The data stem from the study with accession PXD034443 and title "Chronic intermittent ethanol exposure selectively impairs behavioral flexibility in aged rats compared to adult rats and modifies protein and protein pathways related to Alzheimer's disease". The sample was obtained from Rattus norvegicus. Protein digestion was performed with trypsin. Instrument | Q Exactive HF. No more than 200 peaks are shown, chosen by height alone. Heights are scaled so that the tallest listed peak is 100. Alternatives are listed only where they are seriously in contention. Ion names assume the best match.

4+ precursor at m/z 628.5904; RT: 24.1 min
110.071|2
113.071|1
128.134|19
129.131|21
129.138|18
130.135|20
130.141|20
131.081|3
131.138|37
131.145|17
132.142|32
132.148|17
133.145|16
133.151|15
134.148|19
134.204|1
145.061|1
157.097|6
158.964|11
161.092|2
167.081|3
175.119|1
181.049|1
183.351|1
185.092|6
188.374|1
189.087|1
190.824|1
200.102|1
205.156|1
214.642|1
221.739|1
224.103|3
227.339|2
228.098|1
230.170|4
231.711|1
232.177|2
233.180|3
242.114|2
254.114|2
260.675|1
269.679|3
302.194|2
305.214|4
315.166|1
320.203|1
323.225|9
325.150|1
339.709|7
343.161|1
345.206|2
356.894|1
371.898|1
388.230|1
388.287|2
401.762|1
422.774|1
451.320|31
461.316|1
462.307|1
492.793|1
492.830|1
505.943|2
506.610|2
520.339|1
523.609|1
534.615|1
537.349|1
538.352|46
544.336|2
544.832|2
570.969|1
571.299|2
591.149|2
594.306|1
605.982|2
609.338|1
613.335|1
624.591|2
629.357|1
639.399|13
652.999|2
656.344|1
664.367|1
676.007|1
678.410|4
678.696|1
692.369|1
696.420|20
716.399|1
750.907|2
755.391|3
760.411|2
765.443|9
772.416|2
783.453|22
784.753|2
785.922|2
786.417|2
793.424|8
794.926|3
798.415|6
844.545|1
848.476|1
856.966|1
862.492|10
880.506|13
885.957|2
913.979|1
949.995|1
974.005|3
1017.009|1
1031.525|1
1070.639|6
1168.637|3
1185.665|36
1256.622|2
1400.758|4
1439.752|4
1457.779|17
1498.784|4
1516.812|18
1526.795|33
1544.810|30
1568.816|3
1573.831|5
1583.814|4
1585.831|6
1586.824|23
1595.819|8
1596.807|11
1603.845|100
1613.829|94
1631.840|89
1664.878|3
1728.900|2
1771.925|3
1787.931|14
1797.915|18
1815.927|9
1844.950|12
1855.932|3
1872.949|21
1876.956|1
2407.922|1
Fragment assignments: 451.32: y1, 538.35: y2, 269.68: y2 2+, 639.40: y3, 320.20: y3 2+, 696.42: y4, 783.45: y5, 880.51: y6, 461.32: b1, 844.55: b4, 422.77: b4 2+, 1070.64: b6, 1185.67: b7, 1400.76: b10, 1457.78: b11, 1544.81: b12, 1631.84: b13, 1728.90: b14, 1815.93: b15, 605.98: b15 3+, 1872.95: b16, 520.34: y2-H2O, 260.68: y2-H2O 2+, 678.41: y4-H2O, 339.71: y4-H2O 2+, 765.44: y5-H2O, 862.49: y6-H2O, 1017.01: y18-H2O 2+, 1168.64: b7-NH3, 692.37: b10-NH3 2+, 1526.80: b12-H2O, 1613.83: b13-H2O, 1797.92: b15-H2O, 1855.93: b16-NH3, 1516.81: a12, 1603.85: a13, 1787.93: a15, 1844.95: a16, 145.06: int SG, 157.10: int SP-CO, 161.09: int TS-CO, 167.08: int SP-H2O, 185.09: int SP, 189.09: int TS, 224.10: int PSG-H2O, 242.11: int PSG, 343.16: int PSGT, 305.21: tag ion, 128.13: tag reporter, 129.13: tag reporter, 129.14: tag reporter, 130.14: tag reporter, 130.14: tag reporter, 131.14: tag reporter, 131.15: tag reporter, 132.14: tag reporter, 132.15: tag reporter, 133.15: tag reporter, 133.15: tag reporter, 134.15: tag reporter
Candidate sequences:
#1 [TMTpro]-RVQRPEDASGGSSPSGTSK[TMTpro] (99%)
Mods: a TMTpro tag on the N-terminus and a TMTpro tag on K19
Molecular formula: C91[13C]14H177N29[15N]4O37
Neutral mass: 2510.332 Da